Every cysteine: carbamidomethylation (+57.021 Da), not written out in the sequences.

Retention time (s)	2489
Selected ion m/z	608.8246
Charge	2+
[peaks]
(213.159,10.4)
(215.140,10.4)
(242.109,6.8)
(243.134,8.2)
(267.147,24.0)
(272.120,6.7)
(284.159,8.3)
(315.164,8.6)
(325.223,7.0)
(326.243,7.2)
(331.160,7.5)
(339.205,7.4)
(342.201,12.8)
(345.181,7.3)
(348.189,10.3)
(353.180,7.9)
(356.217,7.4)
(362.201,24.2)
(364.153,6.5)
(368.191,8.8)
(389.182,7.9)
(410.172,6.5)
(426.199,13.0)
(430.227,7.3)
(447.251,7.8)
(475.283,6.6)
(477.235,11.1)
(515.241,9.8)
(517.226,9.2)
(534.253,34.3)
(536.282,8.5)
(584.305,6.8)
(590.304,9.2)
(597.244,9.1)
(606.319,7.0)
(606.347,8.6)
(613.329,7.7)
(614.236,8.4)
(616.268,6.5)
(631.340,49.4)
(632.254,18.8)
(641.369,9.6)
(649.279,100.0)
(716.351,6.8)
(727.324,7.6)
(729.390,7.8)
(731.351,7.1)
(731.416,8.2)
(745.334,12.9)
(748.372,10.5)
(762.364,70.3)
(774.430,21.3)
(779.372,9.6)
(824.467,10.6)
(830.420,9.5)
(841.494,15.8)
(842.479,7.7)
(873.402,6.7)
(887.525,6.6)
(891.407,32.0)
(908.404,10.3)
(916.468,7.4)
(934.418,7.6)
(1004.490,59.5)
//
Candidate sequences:
- IVLELN[Deamidated]GDNTK [98%]
Modifications: deamidation on N6
Elemental formula: C52H89N13O20
Mass error: -0.0 ppm
Share of listed intensity explained: 49%
Observed mass: 1215.635 Da
Order not shown by the fragments: I1-V2, N9-K11
Peaks accounted for:
  213.159 b(2)
  215.140 int. LE-CO
  243.134 int. LE
  326.243 b(3)
  342.201 int. VLE
  345.181 y(3)-NH3
  356.217 int. LEL
  362.201 y(3)
  477.235 y(4)
  517.226 y(5)-NH3
  534.253 y(5)
  632.254 y(6)-NH3
  649.279 y(6)
  745.334 y(7)-NH3
  762.364 y(7)
  873.402 y(8)-H2O
  891.407 y(8)
  1004.490 y(9)

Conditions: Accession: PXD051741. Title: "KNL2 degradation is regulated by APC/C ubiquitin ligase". The material is from Arabidopsis thaliana. Experimental condition: extract: IgG bead affinity purification, in-gel tryptic digest. Protein digestion was performed with trypsin. Data were collected on maXis.